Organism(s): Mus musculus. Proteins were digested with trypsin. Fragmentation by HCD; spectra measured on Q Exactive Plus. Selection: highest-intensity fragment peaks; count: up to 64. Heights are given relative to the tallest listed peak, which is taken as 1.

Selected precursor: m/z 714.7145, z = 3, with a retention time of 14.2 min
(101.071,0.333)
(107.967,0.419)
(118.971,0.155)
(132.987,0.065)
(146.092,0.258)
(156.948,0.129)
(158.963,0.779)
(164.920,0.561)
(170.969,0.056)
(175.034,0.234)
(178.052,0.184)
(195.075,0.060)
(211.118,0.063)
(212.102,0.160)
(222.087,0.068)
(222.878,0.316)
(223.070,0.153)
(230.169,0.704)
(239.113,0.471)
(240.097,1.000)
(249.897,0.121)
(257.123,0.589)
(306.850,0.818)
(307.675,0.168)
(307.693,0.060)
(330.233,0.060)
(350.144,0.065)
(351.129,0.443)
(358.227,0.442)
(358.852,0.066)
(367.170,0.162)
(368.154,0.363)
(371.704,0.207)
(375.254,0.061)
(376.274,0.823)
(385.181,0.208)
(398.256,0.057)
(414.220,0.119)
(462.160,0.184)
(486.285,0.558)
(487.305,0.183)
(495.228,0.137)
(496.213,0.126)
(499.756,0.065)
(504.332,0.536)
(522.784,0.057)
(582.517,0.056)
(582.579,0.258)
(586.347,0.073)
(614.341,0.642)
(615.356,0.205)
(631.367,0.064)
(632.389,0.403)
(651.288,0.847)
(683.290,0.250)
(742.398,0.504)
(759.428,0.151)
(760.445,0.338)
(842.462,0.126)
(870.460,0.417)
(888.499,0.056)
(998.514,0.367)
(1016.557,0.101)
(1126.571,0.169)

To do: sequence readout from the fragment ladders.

The neutral mass is 2141.122 Da for the 3+ precursor at m/z 714.7145.

y series from the C-terminal end, starting value H2O + H+ (19.018):
y1 376.274: +357.256 = K(+229.16)
y2 504.332: +128.058 = Q
y3 632.389: +128.057 = Q
y4 760.445: +128.056 = Q
y5 888.499: +128.054 = Q
y6 1016.557: +128.058 = Q
From the final y ion to the whole peptide (MH+): 1125.57 = a gap, not read here

b ions, from the N-terminus, starting at a proton (1.007):
b1 358.227: +357.220 = Q with the terminal +229.16
b2 486.285: +128.058 = Q
b3 614.341: +128.056 = Q
b4 742.398: +128.057 = Q
b5 870.460: +128.062 = Q
b6 998.514: +128.054 = Q
b7 1126.571: +128.057 = Q

The sequence assigned to this spectrum is [TMT6plex]-QQQQQQQQQQQQK[TMT6plex], and its computed mass is 2141.134 Da.

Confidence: secure
Identified fragments: y1 (376.274), y2 (504.332), y3 (632.389), y4 (760.445), y5 (888.499), y6 (1016.557), b1 (358.227), b2 (486.285), b3 (614.341), b4 (742.398), b5 (870.460), b6 (998.514), b7 (1126.571), y2-NH3 (487.305), y3-NH3 (615.356), a1 (330.233), a3 (586.347), a5 (842.462), internal-QQQ (385.181), imm. Q (101.071), whole tag (230.169)